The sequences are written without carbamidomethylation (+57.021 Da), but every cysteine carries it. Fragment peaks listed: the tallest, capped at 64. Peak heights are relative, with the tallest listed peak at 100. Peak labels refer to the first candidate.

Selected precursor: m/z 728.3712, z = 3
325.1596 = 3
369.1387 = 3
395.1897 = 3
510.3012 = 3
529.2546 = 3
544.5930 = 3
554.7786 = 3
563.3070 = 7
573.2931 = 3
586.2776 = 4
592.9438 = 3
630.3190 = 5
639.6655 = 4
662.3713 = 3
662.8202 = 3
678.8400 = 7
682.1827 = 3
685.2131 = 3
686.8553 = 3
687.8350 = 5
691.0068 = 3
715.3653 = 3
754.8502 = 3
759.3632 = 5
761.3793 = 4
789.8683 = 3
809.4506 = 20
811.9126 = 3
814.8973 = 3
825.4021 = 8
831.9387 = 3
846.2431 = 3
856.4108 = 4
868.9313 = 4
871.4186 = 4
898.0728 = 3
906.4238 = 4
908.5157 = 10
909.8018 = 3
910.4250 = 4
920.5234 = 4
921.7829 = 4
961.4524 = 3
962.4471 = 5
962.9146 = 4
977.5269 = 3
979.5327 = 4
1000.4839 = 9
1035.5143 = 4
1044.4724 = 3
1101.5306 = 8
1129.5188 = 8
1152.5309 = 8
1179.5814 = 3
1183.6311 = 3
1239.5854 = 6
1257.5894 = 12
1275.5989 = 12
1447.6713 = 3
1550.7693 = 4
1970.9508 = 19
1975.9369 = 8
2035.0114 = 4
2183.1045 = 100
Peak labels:
563.3070	y5+
586.2776	b11-NH3++
662.3713	y6+
678.8400	b13-H2O++
687.8350	b13++
761.3793	b14++
809.4506	y7+
908.5157	y8+
977.5269	y9-H2O+
1000.4839	b9+
1035.5143	y19++
1101.5306	b10+
1183.6311	y11+
1257.5894	b12-H2O+
1275.5989	b12+
1970.9508	y18+
2183.1045	precursor+
Suggested sequence: LVSN(-17.03)HSLHETSSVFVDSLTK
Posterior probability: 0.35
Precursor neutral mass: 2182.092 Da

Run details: The origin of the sample is Homo sapiens. Proteins were proteolysed with trypsin. The measurements were made on timsTOF Pro. The peak lists were processed by MaxQuant, which moves fragments of known charge to their 1+ m/z.